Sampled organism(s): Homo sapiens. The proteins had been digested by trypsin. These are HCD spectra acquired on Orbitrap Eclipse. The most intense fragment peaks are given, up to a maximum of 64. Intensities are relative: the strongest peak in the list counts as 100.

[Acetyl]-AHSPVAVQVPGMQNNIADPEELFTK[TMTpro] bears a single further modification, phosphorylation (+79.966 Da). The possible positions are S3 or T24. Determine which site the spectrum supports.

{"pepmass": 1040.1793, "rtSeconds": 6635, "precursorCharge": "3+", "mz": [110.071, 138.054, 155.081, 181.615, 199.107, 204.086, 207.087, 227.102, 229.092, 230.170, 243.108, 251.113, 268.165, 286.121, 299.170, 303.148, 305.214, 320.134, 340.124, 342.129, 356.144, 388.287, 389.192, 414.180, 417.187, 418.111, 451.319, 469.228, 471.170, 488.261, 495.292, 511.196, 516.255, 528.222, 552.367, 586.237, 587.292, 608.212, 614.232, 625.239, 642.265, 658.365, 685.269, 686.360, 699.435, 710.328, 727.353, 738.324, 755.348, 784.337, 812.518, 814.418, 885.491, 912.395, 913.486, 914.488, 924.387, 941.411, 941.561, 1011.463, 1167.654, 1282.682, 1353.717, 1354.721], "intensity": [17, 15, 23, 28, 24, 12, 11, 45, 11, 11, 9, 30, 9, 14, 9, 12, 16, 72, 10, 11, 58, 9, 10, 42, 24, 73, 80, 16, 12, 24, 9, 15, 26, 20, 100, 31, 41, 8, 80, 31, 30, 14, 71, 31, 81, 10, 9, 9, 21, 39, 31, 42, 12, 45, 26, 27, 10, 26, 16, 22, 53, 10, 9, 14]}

The peptide is [Acetyl]-AHS[Phospho]PVAVQVPGMQNNIADPEELFTK[TMTpro], with the modification on S3. Judged by y2 at 552.367, b5 at 614.232 and y3 at 699.435, the fit is to S3 and not to T24.

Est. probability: 99%
Fragment annotation:
m/z 110.07: imm H
m/z 155.08: internal PG
m/z 199.11: internal PE-CO
m/z 227.10: internal PE
m/z 229.09: internal NN
m/z 243.11: internal QN
m/z 251.11: b2
m/z 268.17: internal PVA
m/z 286.12: internal PGM
m/z 299.17: internal AVQ
m/z 305.21: tag ion
m/z 320.13: b3-H3PO4
m/z 342.13: internal DPE
m/z 356.14: internal PEE
m/z 414.18: internal PGMQ
m/z 417.19: b4-H3PO4
m/z 418.11: b3
m/z 451.32: y1
m/z 469.23: internal PEEL
m/z 471.17: internal DPEE
m/z 495.29: internal PVAVQ
m/z 516.26: b5-H3PO4
m/z 528.22: internal PGMQN
m/z 552.37: y2
m/z 586.24: a5
m/z 587.29: b6-H3PO4
m/z 614.23: b5
m/z 642.27: internal PGMQNN
m/z 685.27: b6
m/z 686.36: b7-H3PO4
m/z 699.44: y3
m/z 784.34: b7
m/z 812.52: y4
m/z 814.42: b8-H3PO4
m/z 912.40: b8
m/z 913.49: b9-H3PO4
m/z 914.49: b9-H3PO4 13C
m/z 941.56: y5
m/z 1011.46: b9
m/z 1167.65: y7
m/z 1282.68: y8
m/z 1353.72: y9
m/z 1354.72: y9 13C